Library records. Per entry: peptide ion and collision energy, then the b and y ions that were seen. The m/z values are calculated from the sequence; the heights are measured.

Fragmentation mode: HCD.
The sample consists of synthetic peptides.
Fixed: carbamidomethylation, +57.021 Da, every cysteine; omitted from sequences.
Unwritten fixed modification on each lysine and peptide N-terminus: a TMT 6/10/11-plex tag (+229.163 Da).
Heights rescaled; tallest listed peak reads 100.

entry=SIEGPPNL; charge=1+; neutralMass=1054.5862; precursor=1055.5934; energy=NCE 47
# peak_mz|rel_int|Annotation
246.1448|6.0|y2
317.2022|100.0|b1
343.1976|8.0|y3
430.2863|20.0|b2
440.2504|3.0|y4
559.3289|17.0|b3
616.3503|5.0|b4
$$$$

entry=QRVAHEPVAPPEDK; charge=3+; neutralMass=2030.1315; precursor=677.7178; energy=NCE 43
# peak_mz|rel_int|Annotation
358.2288|6.0|b1
359.2027|56.0|y4 2+
376.2757|98.0|y1
407.7290|44.0|y5 2+
411.2508|51.0|b5 2+
475.7721|83.0|b6 2+
491.3027|40.0|y2
514.3299|8.0|b2
524.2985|100.0|b7 2+
573.8327|22.0|b8 2+
609.3513|13.0|b9 2+
620.3453|44.0|y3
684.4354|12.0|b4
717.3980|100.0|y4
814.4508|69.0|y5
821.4943|15.0|b5
885.4879|14.0|y6
950.5369|21.0|b6
$$$$

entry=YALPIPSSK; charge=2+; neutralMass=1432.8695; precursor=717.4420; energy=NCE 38
# peak_mz|rel_int|Annotation
324.1999|6.0|y4 2+
376.2757|16.0|y1
393.2336|56.0|b1
463.3078|13.0|y2
464.2707|100.0|b2
577.3547|54.0|b3
647.3926|83.0|y4
674.4075|5.0|b4
760.4766|6.0|y5
787.4915|9.0|b5
857.5294|27.0|y6
970.6135|3.0|y7
1041.6505|2.0|y8
$$$$

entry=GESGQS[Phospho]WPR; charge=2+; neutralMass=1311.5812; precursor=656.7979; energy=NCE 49
# peak_mz|rel_int|Annotation
175.1190|100.0|y1
272.1717|90.0|y2
287.1917|34.0|b1
416.2343|67.0|b2
458.2510|21.0|y3
503.2663|47.0|b3
560.2878|59.0|b4
688.3463|46.0|b5
$$$$